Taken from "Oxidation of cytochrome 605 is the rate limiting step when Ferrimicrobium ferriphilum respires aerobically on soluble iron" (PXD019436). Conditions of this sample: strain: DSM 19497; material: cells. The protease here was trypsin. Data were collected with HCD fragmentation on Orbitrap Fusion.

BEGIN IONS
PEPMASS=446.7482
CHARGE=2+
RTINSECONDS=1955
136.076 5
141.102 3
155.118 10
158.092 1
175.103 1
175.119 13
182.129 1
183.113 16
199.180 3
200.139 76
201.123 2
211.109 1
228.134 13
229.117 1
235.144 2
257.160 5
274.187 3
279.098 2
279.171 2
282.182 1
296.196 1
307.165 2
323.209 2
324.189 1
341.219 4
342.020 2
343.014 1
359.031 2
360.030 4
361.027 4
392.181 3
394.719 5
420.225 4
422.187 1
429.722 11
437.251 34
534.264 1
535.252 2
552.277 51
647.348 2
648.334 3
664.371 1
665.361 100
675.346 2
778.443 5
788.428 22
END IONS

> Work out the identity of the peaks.
175.119,y1
274.187,y2
437.251,y3
552.277,y4
665.361,y5
778.443,y6
228.134,b2
341.219,b3
158.092,y1-NH3
257.160,y2-NH3
420.225,y3-NH3
534.264,y4-H2O
535.252,y4-NH3
648.334,y5-NH3
211.109,b2-NH3
323.209,b3-H2O
324.189,b3-NH3
200.139,a2
201.123,int(LN(+0.98)-CO)
229.117,int(LN(+0.98))
279.098,int(N(+0.98)Y)
392.181,int(LN(+0.98)Y)
136.076,Y immonium

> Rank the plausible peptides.
NLLN(+0.98)YVR
ID confidence: secure, 99%